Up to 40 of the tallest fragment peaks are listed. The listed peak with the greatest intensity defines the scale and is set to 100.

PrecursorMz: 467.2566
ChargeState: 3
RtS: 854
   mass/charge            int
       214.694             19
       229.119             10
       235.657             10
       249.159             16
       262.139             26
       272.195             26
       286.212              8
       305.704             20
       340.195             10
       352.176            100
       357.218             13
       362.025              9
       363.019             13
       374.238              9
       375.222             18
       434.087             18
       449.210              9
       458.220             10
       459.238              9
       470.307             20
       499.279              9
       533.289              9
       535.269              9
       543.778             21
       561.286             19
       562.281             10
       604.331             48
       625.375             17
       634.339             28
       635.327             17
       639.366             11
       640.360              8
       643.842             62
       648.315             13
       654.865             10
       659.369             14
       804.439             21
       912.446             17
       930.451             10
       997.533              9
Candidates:
1. IK[Lactyl]RPANSGELDK (highly likely, 90%)
Mods: lactylation on K2; Molecular formula: C59H102N18O21; Share of listed intensity explained: 34%; Backbone bonds with an ion: 7 of 11; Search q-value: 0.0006; Protein match: Death-inducer obliterator 1 (DIDO1, Q9BTC0); Protein positions: 1199-1210; Protein's organism: Homo sapiens; Observed mass: 1398.748 Da
Peak identities:
235.657 b(3)²⁺
262.139 y(2)
286.212 a(2)
375.222 y(3)
470.307 b(3)
535.269 y(10)-NH3²⁺
543.778 y(10)²⁺
561.286 y(5)
635.327 y(11)-NH3²⁺
643.842 y(11)²⁺
648.315 y(6)
912.446 y(9)-H2O
930.451 y(9)

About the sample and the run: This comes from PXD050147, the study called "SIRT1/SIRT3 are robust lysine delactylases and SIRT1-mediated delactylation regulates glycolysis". The material is from Homo sapiens. Recorded for this sample: strain: HepG2; material: cells; health: hepatoblastoma; genotype: SIRT1 knockout; extract: lysine lactylation peptide enrichment (pan anti-Kla). enzyme=trypsin. These are HCD spectra acquired on Q Exactive HF.